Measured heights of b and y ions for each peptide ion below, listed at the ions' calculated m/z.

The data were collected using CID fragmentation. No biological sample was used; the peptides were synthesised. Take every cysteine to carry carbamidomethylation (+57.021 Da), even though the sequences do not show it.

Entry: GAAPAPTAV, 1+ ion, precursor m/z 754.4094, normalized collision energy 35
mz 290.17 abund 4 <y3>
mz 297.16 abund 3 <b4>
mz 368.19 abund 20 <b5>
mz 387.22 abund 441 <y4>
mz 458.26 abund 9 <y5>
mz 465.25 abund 7 <b6>
mz 555.31 abund 999 <y6>
mz 566.29 abund 110 <b7>
mz 626.35 abund 245 <y7>
mz 637.33 abund 370 <b8>
mz 697.39 abund 1 <y8>

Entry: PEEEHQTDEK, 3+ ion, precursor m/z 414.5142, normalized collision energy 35
mz 147.11 abund 172 <y1>
mz 196.09 abund 6 <y3²⁺>
mz 227.10 abund 71 <b2>
mz 246.62 abund 63 <y4²⁺>
mz 276.16 abund 284 <y2>
mz 356.15 abund 46 <b3>
mz 375.66 abund 280 <b6²⁺>
mz 379.18 abund 216 <y6²⁺>
mz 391.18 abund 95 <y3>
mz 443.70 abund 161 <y7²⁺>
mz 483.69 abund 999 <b8²⁺>
mz 492.23 abund 48 <y4>
mz 572.74 abund 120 <y9²⁺>
mz 620.29 abund 54 <y5>
mz 622.25 abund 54 <b5>
mz 851.35 abund 9 <b7>

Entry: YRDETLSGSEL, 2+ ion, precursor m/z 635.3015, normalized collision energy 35
mz 261.14 abund 114 <y2>
mz 320.17 abund 49 <b2>
mz 333.15 abund 16 <b5²⁺>
mz 348.18 abund 42 <y3>
mz 405.20 abund 140 <y4>
mz 433.21 abund 35 <b7²⁺>
mz 435.20 abund 22 <b3>
mz 461.72 abund 25 <b8²⁺>
mz 492.23 abund 483 <y5>
mz 505.23 abund 107 <b9²⁺>
mz 553.77 abund 14 <y10²⁺>
mz 564.24 abund 144 <b4>
mz 569.75 abund 999 <b10²⁺>
mz 605.31 abund 161 <y6>
mz 665.29 abund 180 <b5>
mz 706.36 abund 73 <y7>
mz 778.37 abund 825 <b6>
mz 835.40 abund 9 <y8>
mz 865.41 abund 468 <b7>
mz 922.43 abund 176 <b8>
mz 950.43 abund 50 <y9>
mz 1009.46 abund 338 <b9>
mz 1138.50 abund 141 <b10>

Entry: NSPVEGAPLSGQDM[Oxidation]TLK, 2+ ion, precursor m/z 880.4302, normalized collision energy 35
mz 260.20 abund 2 <y2>
mz 299.14 abund 8 <b3>
mz 361.24 abund 10 <y3>
mz 398.20 abund 23 <b4>
mz 448.21 abund 3 <y8²⁺>
mz 504.76 abund 8 <y9²⁺>
mz 508.28 abund 26 <y4>
mz 527.25 abund 82 <b5>
mz 553.28 abund 9 <y10²⁺>
mz 584.27 abund 20 <b6>
mz 617.31 abund 5 <y12²⁺>
mz 623.31 abund 26 <y5>
mz 655.30 abund 249 <b7>
mz 731.37 abund 5 <y14²⁺>
mz 751.37 abund 21 <y6>
mz 752.36 abund 14 <b8>
mz 779.89 abund 580 <y15²⁺>
mz 808.39 abund 96 <y7>
mz 823.41 abund 53 <y16²⁺>
mz 865.44 abund 60 <b9>
mz 895.42 abund 90 <y8>
mz 952.47 abund 42 <b10>
mz 1008.50 abund 17 <y9>
mz 1009.49 abund 7 <b11>
mz 1105.56 abund 999 <y10>
mz 1137.55 abund 19 <b12>
mz 1176.59 abund 91 <y11>
mz 1233.61 abund 383 <y12>
mz 1252.58 abund 27 <b13>
mz 1362.66 abund 169 <y13>
mz 1399.62 abund 6 <b14>
mz 1461.73 abund 18 <y14>
mz 1558.78 abund 4 <y15>
mz 1613.75 abund 32 <b16>

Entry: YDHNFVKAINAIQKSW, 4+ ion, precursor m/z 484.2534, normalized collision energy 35
mz 205.10 abund 14 <y1>
mz 208.58 abund 1 <b3²⁺>
mz 274.64 abund 29 <y4²⁺>
mz 279.10 abund 3 <b2>
mz 292.13 abund 5 <y2>
mz 302.15 abund 1 <b7³⁺>
mz 339.14 abund 4 <b5²⁺>
mz 366.71 abund 9 <y6²⁺>
mz 386.89 abund 5 <y10³⁺>
mz 388.67 abund 7 <b6²⁺>
mz 401.54 abund 19 <b10³⁺>
mz 416.16 abund 26 <b3>
mz 419.92 abund 52 <y11³⁺>
mz 420.22 abund 51 <y3>
mz 423.73 abund 4 <y7²⁺>
mz 468.94 abund 6 <y12³⁺>
mz 488.24 abund 2 <b8²⁺>
mz 505.60 abund 7 <b13³⁺>
mz 530.20 abund 41 <b4>
mz 544.78 abund 9 <b9²⁺>
mz 548.28 abund 999 <y4>
mz 548.29 abund 999 <b14³⁺>
mz 552.64 abund 8 <y14³⁺>
mz 577.31 abund 31 <b15³⁺>
mz 590.98 abund 3 <y15³⁺>
mz 601.80 abund 69 <b10²⁺>
mz 661.37 abund 36 <y5>
mz 677.27 abund 8 <b5>
mz 693.86 abund 59 <b12²⁺>
mz 732.40 abund 5 <y6>
mz 757.89 abund 7 <b13²⁺>
mz 776.34 abund 39 <b6>
mz 821.94 abund 2 <b14²⁺>
mz 828.45 abund 1 <y14²⁺>
mz 846.45 abund 1 <y7>
mz 865.45 abund 1 <b15²⁺>
mz 904.43 abund 1 <b7>
mz 959.53 abund 1 <y8>
mz 975.47 abund 1 <b8>
mz 1088.55 abund 1 <b9>
mz 1158.66 abund 1 <y10>
mz 1257.73 abund 1 <y11>

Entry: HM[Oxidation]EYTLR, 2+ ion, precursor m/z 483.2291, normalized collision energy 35
mz 175.12 abund 167 <y1>
mz 285.10 abund 258 <b2>
mz 288.20 abund 75 <y2>
mz 289.11 abund 10 <b4²⁺>
mz 341.18 abund 18 <y5²⁺>
mz 389.25 abund 97 <y3>
mz 396.17 abund 80 <b6²⁺>
mz 414.70 abund 236 <y6²⁺>
mz 552.31 abund 226 <y4>
mz 577.21 abund 45 <b4>
mz 678.26 abund 24 <b5>
mz 681.36 abund 999 <y5>
mz 791.34 abund 133 <b6>
mz 828.39 abund 859 <y6>

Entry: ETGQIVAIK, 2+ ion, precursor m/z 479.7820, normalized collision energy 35
mz 147.11 abund 253 <y1>
mz 231.10 abund 44 <b2>
mz 260.20 abund 175 <y2>
mz 272.20 abund 1 <y5²⁺>
mz 288.12 abund 10 <b3>
mz 331.23 abund 999 <y3>
mz 336.23 abund 26 <y6²⁺>
mz 364.74 abund 76 <y7²⁺>
mz 415.26 abund 11 <y8²⁺>
mz 416.18 abund 23 <b4>
mz 430.30 abund 775 <y4>
mz 529.26 abund 15 <b5>
mz 543.39 abund 874 <y5>
mz 628.33 abund 31 <b6>
mz 671.45 abund 17 <y6>
mz 699.37 abund 12 <b7>
mz 728.47 abund 209 <y7>
mz 812.45 abund 68 <b8>
mz 829.51 abund 7 <y8>